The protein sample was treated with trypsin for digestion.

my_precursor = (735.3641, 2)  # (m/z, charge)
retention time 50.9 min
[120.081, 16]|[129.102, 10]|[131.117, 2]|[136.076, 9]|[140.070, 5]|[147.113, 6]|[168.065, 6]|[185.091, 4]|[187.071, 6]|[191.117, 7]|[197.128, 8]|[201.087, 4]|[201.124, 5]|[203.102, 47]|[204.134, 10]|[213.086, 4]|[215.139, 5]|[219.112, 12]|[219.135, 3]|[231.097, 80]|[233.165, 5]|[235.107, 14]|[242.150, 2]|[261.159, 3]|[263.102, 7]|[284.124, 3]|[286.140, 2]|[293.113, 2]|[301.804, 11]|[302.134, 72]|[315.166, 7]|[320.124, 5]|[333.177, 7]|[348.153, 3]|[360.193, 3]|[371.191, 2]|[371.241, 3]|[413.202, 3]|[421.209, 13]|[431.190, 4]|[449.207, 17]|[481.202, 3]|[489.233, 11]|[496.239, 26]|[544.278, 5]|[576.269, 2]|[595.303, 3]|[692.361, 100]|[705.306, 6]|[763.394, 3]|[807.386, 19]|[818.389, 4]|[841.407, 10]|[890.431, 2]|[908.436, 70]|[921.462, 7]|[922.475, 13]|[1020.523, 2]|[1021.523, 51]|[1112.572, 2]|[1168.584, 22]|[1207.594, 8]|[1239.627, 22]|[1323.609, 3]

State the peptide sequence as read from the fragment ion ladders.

Precursor neutral mass is 1468.714 Da (m/z 735.3641, charge state 2+).

From the C-terminus, the y series, with water plus one proton (19.018) as its origin:
y1 147.113: +128.095 = K
y2 204.134: +57.021 = G
y3 333.177: +129.043 = E
y4 496.239: +163.062 = Y
y5 595.303: +99.064 = V
y6 692.361: +97.058 = P
y7 807.386: +115.025 = D
y8 908.436: +101.050 = T
y9 1021.523: +113.087 = L/I
y10 1168.584: +147.061 = F
y11 1239.627: +71.043 = A
Last y -> MH+ (whole peptide): 230.09 = perhaps E + T, or M + V (order unknown)

b ions read from the N-terminal end; the starting point is a proton (1.007):
b2 231.097: +230.090 = perhaps E + T, or M + V (order unknown)
b3 302.134: +71.037 = A
b4 449.207: +147.073 = F
b 1323.609: +874.402 = residues not identified by this step
Last b ion to whole peptide (MH+, less water): 128.10 = K

Together the steps give [230.090 Da]AFLTDPVYEGK, with each open stretch written as its mass. Leu and Ile weigh the same, so both are written L.

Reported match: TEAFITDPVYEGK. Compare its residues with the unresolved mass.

230.090: TE, 230.090 by calculation
Its calculated mass is 1468.709 Da, and the precursor gives 1468.714.

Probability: 0.99
Explained peaks: [(692.361, "y6"), (231.097, "b2"), (302.134, "b3"), (908.436, "y8"), (1021.523, "y9"), (203.102, "a2"), (496.239, "y4"), (1239.627, "y11"), (1168.584, "y10"), (807.386, "y7"), (449.207, "b4"), (120.081, "imm F"), (421.209, "a4"), (219.112, "AF internal"), (489.233, "PVYE internal"), (129.102, "y1-H2O"), (204.134, "y2"), (136.076, "imm Y"), (197.128, "PV internal"), (191.117, "AF-CO internal"), (333.177, "y3"), (315.166, "y3-H2O"), (187.071, "EG internal"), (147.113, "y1"), (544.278, "b5-H2O"), (215.139, "IT internal"), (233.165, "FI-CO internal"), (431.190, "b4-H2O"), (213.086, "b2-H2O"), (201.087, "EA internal"), (413.202, "TDPV internal"), (348.153, "EAF internal"), (284.124, "b3-H2O"), (1323.609, "b12"), (595.303, "y5"), (360.193, "PVY internal"), (261.159, "FI internal"), (890.431, "y8-H2O"), (293.113, "YE internal")]